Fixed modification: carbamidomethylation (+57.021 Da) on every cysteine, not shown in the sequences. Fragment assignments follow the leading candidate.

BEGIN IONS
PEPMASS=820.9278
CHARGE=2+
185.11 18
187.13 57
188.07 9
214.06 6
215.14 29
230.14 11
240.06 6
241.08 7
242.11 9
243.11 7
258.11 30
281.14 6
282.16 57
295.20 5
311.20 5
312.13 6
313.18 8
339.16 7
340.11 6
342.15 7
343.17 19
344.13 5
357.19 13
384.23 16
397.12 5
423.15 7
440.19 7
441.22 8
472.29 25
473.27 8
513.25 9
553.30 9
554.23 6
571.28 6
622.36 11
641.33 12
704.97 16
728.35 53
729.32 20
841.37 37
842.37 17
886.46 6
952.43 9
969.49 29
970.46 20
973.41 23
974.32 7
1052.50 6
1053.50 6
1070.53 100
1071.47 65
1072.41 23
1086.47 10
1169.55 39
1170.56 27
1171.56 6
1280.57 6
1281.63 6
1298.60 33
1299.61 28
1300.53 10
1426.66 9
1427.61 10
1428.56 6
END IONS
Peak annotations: 185.11 y1 +R[Label:13C(6)15N(4)] | 313.18 y2 +Q | 384.23 y3 +A | 513.25 y4 +E | 641.33 y5 +Q | 728.35 y6 +S | 841.37 y7 +L | 969.49 y8 +Q | 1070.53 y9 +T | 1169.55 y10 +V | 1298.60 y11 +E | 1426.66 y12 +Q | 215.14 b2 +TL | 343.17 b3 +Q | 472.29 b4 +E | 571.28 b5 +V | 295.20 y2-H2O | 952.43 y8-NH3 | 1052.50 y9-H2O | 1053.50 y9-NH3 | 1280.57 y11-H2O | 1281.63 y11-NH3 | 704.97 y12-H2O 2+ | 553.30 b5-H2O | 187.13 a2 | 473.27 b4 iso1 | 729.32 y6 iso1 | 842.37 y7 iso1 | 970.46 y8 iso1 | 1071.47 y9 iso1 | 1170.56 y10 iso1 | 1299.61 y11 iso1 | 1427.61 y12 iso1
What it could be:
* TLQEVTQLSQEAQR[Label:13C(6)15N(4)], almost certain, 99%
Mods: a heavy SILAC label on R14 | Monoisotopic mass: 1639.8405 Da | Precursor mass error: +0.3 ppm | Explained intensity: 70% | Taxon: Homo sapiens

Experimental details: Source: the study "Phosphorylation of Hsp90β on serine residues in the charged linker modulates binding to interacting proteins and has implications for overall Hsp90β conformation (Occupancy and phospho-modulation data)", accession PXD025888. Sample from Homo sapiens. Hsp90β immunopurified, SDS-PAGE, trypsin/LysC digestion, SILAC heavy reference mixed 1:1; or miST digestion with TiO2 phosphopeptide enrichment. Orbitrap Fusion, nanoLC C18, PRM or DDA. MS instrument: Orbitrap Fusion. Fragments were measured at unit resolution, so match them within 0.5 m/z.